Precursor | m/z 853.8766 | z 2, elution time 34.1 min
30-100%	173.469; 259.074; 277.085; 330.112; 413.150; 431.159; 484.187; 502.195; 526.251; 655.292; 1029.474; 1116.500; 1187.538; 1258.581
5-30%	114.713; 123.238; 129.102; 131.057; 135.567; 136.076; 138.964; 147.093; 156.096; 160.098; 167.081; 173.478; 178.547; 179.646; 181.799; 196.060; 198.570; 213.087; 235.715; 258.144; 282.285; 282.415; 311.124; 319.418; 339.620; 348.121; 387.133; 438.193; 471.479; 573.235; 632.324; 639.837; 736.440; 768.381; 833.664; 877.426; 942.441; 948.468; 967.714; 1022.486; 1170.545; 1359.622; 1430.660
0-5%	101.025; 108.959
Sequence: EM(ox)ATAASSSSLEKSYE [0.99]
Molecular formula: C69H111N17O31S
Precursor error: +2.0 ppm
Bonds covered: 11 of 15
Matched peaks: 136.08 [imm Y] | 213.09 [b2-CH4SO] | 258.14 [internal-EK] | 259.07 [b2-H2O] | 277.09 [b2] | 311.12 [y2] | 330.11 [b3-H2O] | 348.12 [b3] | 431.16 [b4-H2O] | 502.20 [b5-H2O] | 526.25 [y4] | 573.24 [b6-H2O] | 655.29 [y5] | 768.38 [y6] | 942.44 [y8] | 1029.47 [y9] | 1116.50 [y10] | 1187.54 [y11] | 1258.58 [y12] | 1359.62 [y13] | 1430.66 [y14]

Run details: This one is from Homo sapiens. Recorded for this sample: material: B lymphoblastoid cells (EBV-transformed), HLA-DQ8 immunopurified peptides; extract: anti-HLA-DQ immunoaffinity, acid elution. Enzyme field: none; sample not digested. Acquisition instrument: Orbitrap Fusion.